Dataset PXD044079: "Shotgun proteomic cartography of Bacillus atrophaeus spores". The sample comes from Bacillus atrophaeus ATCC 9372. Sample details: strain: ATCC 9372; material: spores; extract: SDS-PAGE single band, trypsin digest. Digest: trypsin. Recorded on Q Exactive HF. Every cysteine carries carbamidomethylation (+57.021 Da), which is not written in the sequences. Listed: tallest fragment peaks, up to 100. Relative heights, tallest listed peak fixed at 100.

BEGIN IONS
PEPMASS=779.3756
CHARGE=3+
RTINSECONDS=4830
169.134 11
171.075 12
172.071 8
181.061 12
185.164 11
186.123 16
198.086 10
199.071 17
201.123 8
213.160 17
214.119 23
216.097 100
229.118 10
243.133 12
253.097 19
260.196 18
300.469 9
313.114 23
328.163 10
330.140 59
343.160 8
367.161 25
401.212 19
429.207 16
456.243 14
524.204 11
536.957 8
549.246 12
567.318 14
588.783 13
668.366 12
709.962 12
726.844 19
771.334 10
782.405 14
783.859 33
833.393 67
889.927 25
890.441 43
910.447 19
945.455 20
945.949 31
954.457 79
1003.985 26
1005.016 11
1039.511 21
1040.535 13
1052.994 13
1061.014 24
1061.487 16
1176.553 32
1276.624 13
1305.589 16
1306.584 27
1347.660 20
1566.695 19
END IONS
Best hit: TNNVEIVNFEHEQNTGSYLK
Estimated probability: 99%
Other contenders: nothing close
Molecular formula: C101H154N28O36; Cleavages seen: 15 of 19; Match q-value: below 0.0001; From protein: Probable NAD alcohol dehydrogenase (BATR1942_01965, A0ABN3Z5W8); Residues: 222-241; Order not shown by the fragments: T1-N2, G16-Y18, L19-K20
Ion assignments: 185.164 internal IV-CO, 186.123 internal NV-CO, 198.086 b2-H2O, 199.071 b2-NH3, 201.123 internal VE-CO, 213.160 internal IV, 214.119 internal NV, 216.097 b2, 229.118 internal VE, 243.133 internal EI, 260.196 y2, 313.114 b3-NH3, 328.163 internal NNV, 330.140 b3, 343.160 internal NVE, 401.212 a4, 429.207 b4, 456.243 internal NVEI, 524.204 internal EHEQ, 567.318 y5, 588.783 y10++, 668.366 y6, 726.844 y12++, 782.405 y7, 783.859 y13++, 833.393 y14++, 889.927 y15++, 910.447 y8, 945.455 y16-H2O++, 945.949 y16-NH3++, 954.457 y16++, 1003.985 y17++, 1039.511 y9, 1061.014 y18++, 1176.553 y10, 1305.589 y11, 1566.695 y13